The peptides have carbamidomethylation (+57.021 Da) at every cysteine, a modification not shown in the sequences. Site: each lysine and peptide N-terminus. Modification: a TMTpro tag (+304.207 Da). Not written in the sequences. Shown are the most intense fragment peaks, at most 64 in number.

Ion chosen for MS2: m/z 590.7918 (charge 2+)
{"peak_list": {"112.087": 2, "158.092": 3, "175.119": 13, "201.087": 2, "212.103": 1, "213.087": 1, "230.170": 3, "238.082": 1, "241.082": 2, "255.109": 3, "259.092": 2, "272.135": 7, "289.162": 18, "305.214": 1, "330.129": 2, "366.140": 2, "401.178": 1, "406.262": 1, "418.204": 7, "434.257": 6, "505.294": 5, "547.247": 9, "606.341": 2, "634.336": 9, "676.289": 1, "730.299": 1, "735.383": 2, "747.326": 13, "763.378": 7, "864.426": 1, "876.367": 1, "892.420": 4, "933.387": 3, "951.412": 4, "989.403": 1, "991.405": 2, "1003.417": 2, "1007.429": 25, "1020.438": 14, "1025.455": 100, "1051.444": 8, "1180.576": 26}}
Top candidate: EAEEENR, confident, 99%
Modified residues: only the fixed ones
Formula: C41[13C]7H78N12[15N]2O20
Share of listed intensity explained: 45%
Backbone bonds with an ion: 6 of 6
Neutral mass: 1179.569 Da
Order taken from the database: none
Fragment ions: [(175.119, "y1"), (289.162, "y2"), (418.204, "y3"), (547.247, "y4"), (676.289, "y5"), (747.326, "y6"), (434.257, "b1"), (505.294, "b2"), (634.336, "b3"), (763.378, "b4"), (892.420, "b5"), (158.092, "y1-NH3"), (272.135, "y2-NH3"), (401.178, "y3-NH3"), (730.299, "y6-NH3"), (406.262, "a1"), (606.341, "a3"), (735.383, "a4"), (864.426, "a5"), (1180.576, "precursor"), (330.129, "internal AEE"), (112.087, "imm R-NH3"), (305.214, "intact tag")]

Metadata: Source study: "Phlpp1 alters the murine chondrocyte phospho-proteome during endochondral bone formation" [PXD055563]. The sample comes from Mus musculus. Sample conditions: material: chondrocytes; extract: total protein (unenriched); fraction: 09. Digest: trypsin. Mass spectrometer: Orbitrap Fusion Lumos.